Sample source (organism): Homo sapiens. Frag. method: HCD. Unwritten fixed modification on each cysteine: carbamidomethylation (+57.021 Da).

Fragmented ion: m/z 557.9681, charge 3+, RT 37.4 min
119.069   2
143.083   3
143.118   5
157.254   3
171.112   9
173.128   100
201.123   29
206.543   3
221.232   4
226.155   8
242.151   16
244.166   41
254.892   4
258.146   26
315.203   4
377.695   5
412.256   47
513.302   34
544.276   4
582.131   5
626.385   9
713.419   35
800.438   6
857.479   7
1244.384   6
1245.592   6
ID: SLGLAASTNGSSITPAPK
Assignment confidence: 99%
Elemental formula: C71H122N20O26
Matched intensity: 89%
Backbone bonds with an ion: 9 of 17
Protein's organism: Homo sapiens
Assignments:
173.128	a_2
412.256	y_4
244.166	y_2
713.419	y_7
513.302	b_6
201.123	b_2
258.146	b_3
242.151	int GLA
626.385	y_6
171.112	int LG
226.155	y_2-H2O
857.479	y_9
143.118	int LG-CO
315.203	y_3
143.083	int AA